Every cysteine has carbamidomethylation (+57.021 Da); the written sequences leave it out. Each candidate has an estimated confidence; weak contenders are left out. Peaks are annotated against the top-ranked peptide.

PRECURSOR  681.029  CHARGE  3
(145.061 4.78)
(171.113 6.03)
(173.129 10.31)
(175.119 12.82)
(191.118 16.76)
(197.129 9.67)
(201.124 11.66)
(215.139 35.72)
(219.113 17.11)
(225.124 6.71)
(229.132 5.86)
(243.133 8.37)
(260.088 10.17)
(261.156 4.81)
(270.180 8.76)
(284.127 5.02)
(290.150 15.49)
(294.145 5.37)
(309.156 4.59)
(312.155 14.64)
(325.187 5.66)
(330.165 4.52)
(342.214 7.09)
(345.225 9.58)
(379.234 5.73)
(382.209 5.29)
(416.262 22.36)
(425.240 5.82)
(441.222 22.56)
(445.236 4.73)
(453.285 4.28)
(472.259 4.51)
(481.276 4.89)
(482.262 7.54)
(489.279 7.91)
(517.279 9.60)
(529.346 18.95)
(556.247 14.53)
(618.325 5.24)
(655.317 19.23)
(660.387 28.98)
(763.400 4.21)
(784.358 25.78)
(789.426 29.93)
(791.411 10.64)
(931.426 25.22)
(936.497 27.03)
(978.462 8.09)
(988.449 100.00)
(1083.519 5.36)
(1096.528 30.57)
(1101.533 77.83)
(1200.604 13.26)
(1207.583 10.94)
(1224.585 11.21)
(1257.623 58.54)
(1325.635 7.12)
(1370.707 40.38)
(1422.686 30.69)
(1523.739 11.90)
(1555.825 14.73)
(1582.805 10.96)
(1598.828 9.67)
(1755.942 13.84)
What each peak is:
ion	m/z
y(1)	175.119
y(3)	441.222
y(4)	556.247
y(5)	655.317
y(6)	784.358
y(7)	931.426
y(8)	988.449
y(9)	1101.533
y(10)	1200.604
y(11)	1257.623
y(12)	1370.707
y(14)	1598.828
b(2)	243.133
b(3)	330.165
y(9)-H2O	1083.519
y(14)-NH3++	791.411
b(2)-H2O	225.124
b(3)-H2O	312.155
b(4)-H2O	425.240
b(5)-H2O	482.262
a(2)	215.139
LG internal	171.113
LS-CO internal	173.129
LS internal	201.124
GK(carb) internal	229.132
LGV internal	270.180
LGK(carb) internal	342.214
Peptide call: ELSLGK(carb)LGVLGFEVDHER - 90%
PTMs: carbamylation on K6
Formula: C90H145N25O29
Calculated mass: 2040.0640 Da

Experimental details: Taxon: Enterobacter cloacae. Recorded for this sample: strain: ATCC 23355; material: cell lysate; extract: streptavidin enrichment of click-labelled proteins. Digestion of the proteins employed trypsin. For these measurements the instrument was Q Exactive Plus. Multiply charged fragments may be listed at their singly charged m/z, since the data were charge-deconvoluted.